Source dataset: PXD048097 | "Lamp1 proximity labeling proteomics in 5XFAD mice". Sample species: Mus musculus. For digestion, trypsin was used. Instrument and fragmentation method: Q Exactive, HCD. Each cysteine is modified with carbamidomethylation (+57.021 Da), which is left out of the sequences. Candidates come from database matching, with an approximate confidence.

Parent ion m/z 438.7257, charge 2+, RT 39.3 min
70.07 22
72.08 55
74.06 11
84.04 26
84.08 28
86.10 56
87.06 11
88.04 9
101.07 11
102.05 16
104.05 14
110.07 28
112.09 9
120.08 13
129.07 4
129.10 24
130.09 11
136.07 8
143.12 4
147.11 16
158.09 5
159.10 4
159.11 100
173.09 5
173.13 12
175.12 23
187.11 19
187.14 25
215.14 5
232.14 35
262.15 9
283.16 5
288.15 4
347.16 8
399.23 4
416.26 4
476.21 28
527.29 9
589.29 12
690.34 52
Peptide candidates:
1. SVTLEDGR - 0.99
Formula: C35H61N11O15
Precursor error: +2.3 ppm
Cleavages seen: 6 of 7
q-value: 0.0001
Protein match: NADP-dependent malic enzyme, mitochondrial (Me3, Q8BMF3)
Protein positions: 473-480
Observed mass: 875.437 Da
Peak identities: 175.12 is y1 | 232.14 is y2 | 347.16 is y3 | 476.21 is y4 | 589.29 is y5 | 690.34 is y6 | 187.11 is b2 | 288.15 is b3 | 158.09 is y1-17 | 159.11 is a2 | 187.14 is int TL-28 | 215.14 is int TL | 72.08 is V immonium | 74.06 is T immonium | 84.04 is E-18 immonium | 86.10 is L/I immonium | 88.04 is D immonium | 102.05 is E immonium | 112.09 is R-17 immonium